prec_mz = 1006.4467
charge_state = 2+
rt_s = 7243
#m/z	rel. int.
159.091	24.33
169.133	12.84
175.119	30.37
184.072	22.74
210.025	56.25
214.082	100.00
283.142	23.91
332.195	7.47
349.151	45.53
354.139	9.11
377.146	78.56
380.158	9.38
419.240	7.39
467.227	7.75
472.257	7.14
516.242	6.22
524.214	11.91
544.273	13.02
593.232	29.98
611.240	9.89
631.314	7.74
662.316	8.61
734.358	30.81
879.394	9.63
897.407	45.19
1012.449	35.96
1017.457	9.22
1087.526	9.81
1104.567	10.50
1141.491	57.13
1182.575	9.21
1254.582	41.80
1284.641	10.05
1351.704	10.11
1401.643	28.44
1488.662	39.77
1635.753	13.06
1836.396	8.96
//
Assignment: [+27.9949]-GQYFSFLEDYGTHYTR - 85%
Elemental formula: C93H122N22O29
Calculated monoisotopic mass: 2010.8748 Da
Intensity explained: 61%
Protein: Complement component C9 (c9, A0A1S3LT49)
Protein's organism: Salmo salar
Order not shown by the fragments: G1-Q2, D9-Y10, G11-T15
Annotation: 175.119 -> y1 | 214.082 -> b2 | 349.151 -> a3 | 377.146 -> b3 | 524.214 -> b4 | 593.232 -> b5-H2O | 611.240 -> b5 | 734.358 -> y6 | 1012.449 -> y8 | 1141.491 -> y9 | 1254.582 -> y10 | 1401.643 -> y11 | 1488.662 -> y12 | 1635.753 -> y13

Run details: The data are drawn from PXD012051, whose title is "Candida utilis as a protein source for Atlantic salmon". The sample comes from Salmo salar. Sample details: material: blood plasma. Digestion: trypsin. Spectra from Q Exactive.